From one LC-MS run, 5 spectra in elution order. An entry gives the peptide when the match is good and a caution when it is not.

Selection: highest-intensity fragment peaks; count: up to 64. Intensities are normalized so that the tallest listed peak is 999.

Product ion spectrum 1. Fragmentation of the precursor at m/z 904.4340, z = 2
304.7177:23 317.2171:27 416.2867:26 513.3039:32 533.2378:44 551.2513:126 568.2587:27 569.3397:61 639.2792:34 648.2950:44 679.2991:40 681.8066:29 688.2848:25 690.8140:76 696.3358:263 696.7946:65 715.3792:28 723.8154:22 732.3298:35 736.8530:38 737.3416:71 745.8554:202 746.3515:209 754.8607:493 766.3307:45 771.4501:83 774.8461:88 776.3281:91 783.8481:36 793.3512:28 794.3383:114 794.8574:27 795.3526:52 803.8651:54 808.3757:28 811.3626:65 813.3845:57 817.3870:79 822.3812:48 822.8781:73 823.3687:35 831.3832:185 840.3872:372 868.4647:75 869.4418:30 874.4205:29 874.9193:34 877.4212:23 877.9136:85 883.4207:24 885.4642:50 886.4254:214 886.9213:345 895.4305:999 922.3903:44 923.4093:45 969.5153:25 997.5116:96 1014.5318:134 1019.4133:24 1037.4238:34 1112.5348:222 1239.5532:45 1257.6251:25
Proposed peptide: none found

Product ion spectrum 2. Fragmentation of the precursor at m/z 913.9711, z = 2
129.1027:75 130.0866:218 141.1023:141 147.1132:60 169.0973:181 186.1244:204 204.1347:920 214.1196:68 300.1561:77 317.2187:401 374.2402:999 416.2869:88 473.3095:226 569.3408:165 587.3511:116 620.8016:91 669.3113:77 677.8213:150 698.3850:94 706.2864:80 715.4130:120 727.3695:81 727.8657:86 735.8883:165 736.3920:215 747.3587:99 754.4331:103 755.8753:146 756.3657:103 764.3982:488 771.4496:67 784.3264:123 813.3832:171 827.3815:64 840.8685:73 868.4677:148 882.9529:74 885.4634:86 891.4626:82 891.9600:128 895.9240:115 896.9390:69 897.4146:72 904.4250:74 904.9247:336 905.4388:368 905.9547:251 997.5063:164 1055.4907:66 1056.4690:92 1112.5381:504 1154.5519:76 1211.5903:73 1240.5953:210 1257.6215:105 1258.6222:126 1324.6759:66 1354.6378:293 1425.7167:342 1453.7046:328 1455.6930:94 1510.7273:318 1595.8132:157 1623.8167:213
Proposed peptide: not identified

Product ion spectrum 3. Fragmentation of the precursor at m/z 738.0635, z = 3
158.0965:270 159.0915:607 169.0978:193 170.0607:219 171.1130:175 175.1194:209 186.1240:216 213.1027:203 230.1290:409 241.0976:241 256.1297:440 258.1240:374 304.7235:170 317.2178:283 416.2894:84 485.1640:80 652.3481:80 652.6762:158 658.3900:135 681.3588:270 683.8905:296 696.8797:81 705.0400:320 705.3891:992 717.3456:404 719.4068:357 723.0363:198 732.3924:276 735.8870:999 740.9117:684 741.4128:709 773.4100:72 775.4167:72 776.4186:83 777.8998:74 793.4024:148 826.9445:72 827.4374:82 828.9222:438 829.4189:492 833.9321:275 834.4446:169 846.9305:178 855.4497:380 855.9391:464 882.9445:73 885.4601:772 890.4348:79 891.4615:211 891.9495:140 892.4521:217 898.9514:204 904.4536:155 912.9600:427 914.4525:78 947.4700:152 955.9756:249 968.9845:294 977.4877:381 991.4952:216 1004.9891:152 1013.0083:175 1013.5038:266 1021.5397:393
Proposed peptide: VASK(+57.02)LADLRGQNEDQNVGIK
Estimated confidence: tentative
Fragment assignments:
158.0965 270 unassigned
159.0915 607 unassigned
169.0978 193 unassigned
170.0607 219 unassigned
171.1130 175 b2
175.1194 209 unassigned
186.1240 216 unassigned
213.1027 203 unassigned
230.1290 409 unassigned
241.0976 241 unassigned
256.1297 440 unassigned
258.1240 374 unassigned
304.7235 170 unassigned
317.2178 283 y3
416.2894 84 y4
485.1640 80 unassigned
652.3481 80 y17^3+
652.6762 158 unassigned
658.3900 135 y6
681.3588 270 y18^3+
683.8905 296 unassigned
696.8797 81 unassigned
705.0400 320 y19^3+
705.3891 992 unassigned
717.3456 404 unassigned
719.4068 357 unassigned
723.0363 198 unassigned
732.3924 276 precursor-17^3+
735.8870 999 y13^2+
740.9117 684 unassigned
741.4128 709 unassigned
773.4100 72 y7
775.4167 72 unassigned
776.4186 83 unassigned
777.8998 74 b14^2+
793.4024 148 y14^2+
826.9445 72 unassigned
827.4374 82 unassigned
828.9222 438 y15^2+
829.4189 492 y15^2+ iso1
833.9321 275 unassigned
834.4446 169 unassigned
846.9305 178 unassigned
855.4497 380 unassigned
855.9391 464 unassigned
882.9445 73 unassigned
885.4601 772 y16^2+
890.4348 79 b16-17^2+
891.4615 211 unassigned
891.9495 140 unassigned
892.4521 217 unassigned
898.9514 204 b16^2+
904.4536 155 unassigned
912.9600 427 unassigned
914.4525 78 unassigned
947.4700 152 unassigned
955.9756 249 unassigned
968.9845 294 unassigned
977.4877 381 unassigned
991.4952 216 unassigned
1004.9891 152 unassigned
1013.0083 175 unassigned
1013.5038 266 unassigned
1021.5397 393 y18^2+

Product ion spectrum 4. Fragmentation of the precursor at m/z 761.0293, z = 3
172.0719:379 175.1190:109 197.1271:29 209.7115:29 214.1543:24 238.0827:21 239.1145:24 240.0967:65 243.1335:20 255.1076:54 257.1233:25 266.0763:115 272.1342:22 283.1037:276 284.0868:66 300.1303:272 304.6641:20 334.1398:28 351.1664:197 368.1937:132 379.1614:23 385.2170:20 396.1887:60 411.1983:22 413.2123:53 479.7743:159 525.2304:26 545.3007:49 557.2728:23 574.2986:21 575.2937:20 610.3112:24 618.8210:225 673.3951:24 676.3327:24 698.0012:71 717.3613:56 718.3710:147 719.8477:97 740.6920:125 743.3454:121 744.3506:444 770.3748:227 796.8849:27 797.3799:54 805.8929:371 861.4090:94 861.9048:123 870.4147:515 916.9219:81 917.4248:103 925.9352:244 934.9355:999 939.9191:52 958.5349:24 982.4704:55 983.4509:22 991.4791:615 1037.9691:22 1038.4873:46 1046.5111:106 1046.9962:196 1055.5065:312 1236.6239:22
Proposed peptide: (+43.01)-QQIEEATSDYDREKLQER
Estimated confidence: good
Mods: carbamylation on the N-terminus
Molecular formula: C93H149N29O38
Fragment assignments:
172.0719 379 b1
175.1190 109 y1
197.1271 29 unassigned
209.7115 29 unassigned
214.1543 24 unassigned
238.0827 21 unassigned
239.1145 24 unassigned
240.0967 65 unassigned
243.1335 20 IE internal
255.1076 54 unassigned
257.1233 25 unassigned
266.0763 115 unassigned
272.1342 22 a2
283.1037 276 b2-17
284.0868 66 unassigned
300.1303 272 b2
304.6641 20 unassigned
334.1398 28 unassigned
351.1664 197 unassigned
368.1937 132 unassigned
379.1614 23 unassigned
385.2170 20 a3
396.1887 60 b3-17
411.1983 22 unassigned
413.2123 53 b3
479.7743 159 y7^2+
525.2304 26 b4-17
545.3007 49 y4
557.2728 23 unassigned
574.2986 21 unassigned
575.2937 20 unassigned
610.3112 24 y9-17^2+
618.8210 225 y9^2+
673.3951 24 y5
676.3327 24 y10^2+
698.0012 71 unassigned
717.3613 56 unassigned
718.3710 147 unassigned
719.8477 97 y11^2+
740.6920 125 unassigned
743.3454 121 unassigned
744.3506 444 unassigned
770.3748 227 y12^2+
796.8849 27 y13-18^2+
797.3799 54 y13-17^2+
805.8929 371 y13^2+
861.4090 94 y14-18^2+
861.9048 123 y14-17^2+
870.4147 515 y14^2+
916.9219 81 b15-17^2+
917.4248 103 b15-17^2+ iso1
925.9352 244 y15-18^2+
934.9355 999 y15^2+
939.9191 52 unassigned
958.5349 24 y7
982.4704 55 y16-18^2+
983.4509 22 unassigned
991.4791 615 y16^2+
1037.9691 22 unassigned
1038.4873 46 unassigned
1046.5111 106 y17-18^2+
1046.9962 196 y17-17^2+
1055.5065 312 y17^2+
1236.6239 22 y9

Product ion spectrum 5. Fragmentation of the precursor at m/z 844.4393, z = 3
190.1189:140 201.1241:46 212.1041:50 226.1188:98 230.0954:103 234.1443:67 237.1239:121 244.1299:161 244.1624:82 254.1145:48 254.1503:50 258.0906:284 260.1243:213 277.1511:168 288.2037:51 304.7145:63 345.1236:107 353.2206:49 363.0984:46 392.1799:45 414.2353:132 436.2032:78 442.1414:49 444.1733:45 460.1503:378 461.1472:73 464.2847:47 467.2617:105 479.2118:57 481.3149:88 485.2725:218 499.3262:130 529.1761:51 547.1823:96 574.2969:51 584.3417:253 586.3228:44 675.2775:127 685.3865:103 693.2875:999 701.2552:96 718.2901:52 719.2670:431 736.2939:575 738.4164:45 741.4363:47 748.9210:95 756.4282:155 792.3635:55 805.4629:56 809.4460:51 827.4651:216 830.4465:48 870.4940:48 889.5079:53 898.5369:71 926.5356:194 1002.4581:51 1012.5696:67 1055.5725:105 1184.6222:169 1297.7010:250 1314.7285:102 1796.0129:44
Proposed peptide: unassigned

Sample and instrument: Enzyme: trypsin. Run on Q Exactive, fragmented with HCD.